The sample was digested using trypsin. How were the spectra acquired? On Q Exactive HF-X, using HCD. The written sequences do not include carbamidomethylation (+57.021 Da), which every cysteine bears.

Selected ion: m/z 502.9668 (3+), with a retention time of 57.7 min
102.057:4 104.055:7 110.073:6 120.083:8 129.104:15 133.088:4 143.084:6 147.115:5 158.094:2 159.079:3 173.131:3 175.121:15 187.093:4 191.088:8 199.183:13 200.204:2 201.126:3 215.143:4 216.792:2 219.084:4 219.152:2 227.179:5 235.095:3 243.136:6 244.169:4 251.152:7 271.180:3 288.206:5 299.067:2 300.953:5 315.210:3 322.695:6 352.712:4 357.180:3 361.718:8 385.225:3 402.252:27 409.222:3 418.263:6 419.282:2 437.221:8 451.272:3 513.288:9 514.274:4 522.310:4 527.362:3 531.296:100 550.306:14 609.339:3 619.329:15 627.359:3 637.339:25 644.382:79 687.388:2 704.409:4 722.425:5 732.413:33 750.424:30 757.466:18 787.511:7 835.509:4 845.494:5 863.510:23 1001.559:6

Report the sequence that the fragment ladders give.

Given a precursor m/z of 502.9668 and a charge of 3+, the neutral mass equals 1505.879 Da.

y series, C-terminal end first, starting from the mass of water plus a proton (19.018):
y1 175.121: +156.103 = R
y2 288.206: +113.085 = L/I
y3 402.252: +114.046 = N
y4 531.296: +129.044 = E
y5 644.382: +113.086 = L/I
y6 757.466: +113.084 = L/I
End of the y ladder to MH+: 749.42 = unidentified residues

We read the b series from the N-terminus, starting from a proton (1.007):
b 437.221: +436.214 = unidentified residues
b 550.306: +113.085 = L/I
b 637.339: +87.033 = S
b 750.424: +113.085 = L/I
b 863.510: +113.086 = L/I

Sequence with mass gaps: (436.214 Da)LSLLLENLR. Any L could be I.

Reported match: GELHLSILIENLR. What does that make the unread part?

436.214 Da is GELH, whose residues add up to 436.207.
Peptide mass: 1505.857 Da (calculated).

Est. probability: 99%
Ions assigned:
mz,ion
102.06,imm. E
110.07,imm. H
158.09,y1-17
159.08,a2
173.13,internal LS-28
175.12,y1
199.18,internal IL-28
201.13,internal LS
215.14,internal EL-28
227.18,internal IL
243.14,internal EL
251.15,internal LH
271.18,y2-17
288.21,y2
322.70,y5^2
357.18,internal IEN
385.23,y3-17
402.25,y3
409.22,a4
437.22,b4
451.27,internal LHLS
513.29,y4-18
514.27,y4-17
522.31,a5
531.30,y4
550.31,b5
619.33,b6-18
627.36,y5-17
637.34,b6
644.38,y5
722.43,a7
732.41,b7-18
750.42,b7
757.47,y6
835.51,a8
845.49,b8-18
863.51,b8